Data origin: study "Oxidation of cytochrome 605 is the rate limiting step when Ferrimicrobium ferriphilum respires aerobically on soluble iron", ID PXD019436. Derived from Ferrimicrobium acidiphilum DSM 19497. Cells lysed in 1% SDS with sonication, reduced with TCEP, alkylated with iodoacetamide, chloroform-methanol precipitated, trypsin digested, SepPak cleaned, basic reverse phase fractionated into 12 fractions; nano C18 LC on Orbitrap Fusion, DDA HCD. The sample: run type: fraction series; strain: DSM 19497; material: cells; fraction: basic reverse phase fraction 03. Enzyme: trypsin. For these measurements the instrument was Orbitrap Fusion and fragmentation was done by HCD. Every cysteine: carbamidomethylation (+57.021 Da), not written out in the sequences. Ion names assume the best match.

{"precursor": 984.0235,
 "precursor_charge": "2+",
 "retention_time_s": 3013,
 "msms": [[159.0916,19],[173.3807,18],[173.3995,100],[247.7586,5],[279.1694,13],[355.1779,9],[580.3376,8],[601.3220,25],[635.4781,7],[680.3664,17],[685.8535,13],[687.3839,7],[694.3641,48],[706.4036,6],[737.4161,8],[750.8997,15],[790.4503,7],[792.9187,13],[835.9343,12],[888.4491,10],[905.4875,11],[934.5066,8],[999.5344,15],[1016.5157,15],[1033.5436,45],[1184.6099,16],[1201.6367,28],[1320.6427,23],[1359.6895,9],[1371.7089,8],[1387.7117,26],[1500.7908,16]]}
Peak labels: {"imm. W": 159.0916, "y2": 279.1694, "int PAW": 355.1779, "y5": 580.3376, "b11^2": 601.3220, "b12-NH3^2": 685.8535, "b12^2": 694.3641, "b13^2": 750.8997, "b7": 790.4503, "b14-NH3^2": 792.9187, "b15-H2O^2": 835.9343, "b8-NH3": 888.4491, "b8": 905.4875, "y8": 934.5066, "b9-NH3": 1016.5157, "b9": 1033.5436, "b11-NH3": 1184.6099, "b11": 1201.6367, "y12-H2O": 1371.7089, "b12": 1387.7117, "b13": 1500.7908}
Best candidate: QALQHLVDQPAWITSFL
Chance of being right: 90%
Modified residues: none
Molecular formula: C92H139N23O25
Precursor mass error: +0.6 ppm
Source protein: Periplasmic oligopeptide-binding protein (oppA, A0A0D8FXN5)
Location: 373-389
Species: Ferrimicrobium acidiphilum
Measured neutral mass: 1966.032 Da
Peptide ends: one end was not made by the enzyme
Residues whose order the peaks leave open: Q1-V7, P10-A11, T14-S15, F16-L17